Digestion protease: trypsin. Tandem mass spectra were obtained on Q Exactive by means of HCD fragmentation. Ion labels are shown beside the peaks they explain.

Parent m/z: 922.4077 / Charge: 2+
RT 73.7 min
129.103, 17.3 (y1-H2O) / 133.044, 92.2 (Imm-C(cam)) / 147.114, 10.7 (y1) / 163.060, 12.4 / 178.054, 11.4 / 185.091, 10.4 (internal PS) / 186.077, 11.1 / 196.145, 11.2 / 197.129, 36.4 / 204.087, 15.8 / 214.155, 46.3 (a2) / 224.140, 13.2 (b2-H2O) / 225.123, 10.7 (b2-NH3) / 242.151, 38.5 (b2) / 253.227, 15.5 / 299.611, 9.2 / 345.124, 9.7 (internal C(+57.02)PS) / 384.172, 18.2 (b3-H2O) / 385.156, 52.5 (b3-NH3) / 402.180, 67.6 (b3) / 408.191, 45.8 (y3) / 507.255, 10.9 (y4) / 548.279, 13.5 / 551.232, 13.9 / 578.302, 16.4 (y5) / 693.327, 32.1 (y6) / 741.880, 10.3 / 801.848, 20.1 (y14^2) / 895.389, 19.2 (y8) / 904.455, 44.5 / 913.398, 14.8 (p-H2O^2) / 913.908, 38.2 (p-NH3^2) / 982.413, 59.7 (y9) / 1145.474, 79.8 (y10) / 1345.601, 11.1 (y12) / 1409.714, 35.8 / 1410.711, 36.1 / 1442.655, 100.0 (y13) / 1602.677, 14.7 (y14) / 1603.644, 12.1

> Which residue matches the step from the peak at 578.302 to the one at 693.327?
A residue mass of 115.027, that of aspartate (D), matches the observed gap of 115.025.

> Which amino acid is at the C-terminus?
Lysine, K.

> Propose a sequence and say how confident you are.
- QLC(+57.02)PSLYSSDDAVC(+57.02)TK, 90%

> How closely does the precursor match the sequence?
Calc. m/z 922.4137, error -6.5 ppm.

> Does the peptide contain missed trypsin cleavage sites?
No, none.

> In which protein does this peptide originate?
Nuclear pore complex protein Nup155 (NEMVEDRAFT_v1g142315, A7T1X3), residues 93 to 108.

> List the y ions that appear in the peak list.
y1, y3, y4, y5, y6, y8, y9, y10, y12, y13 and y14.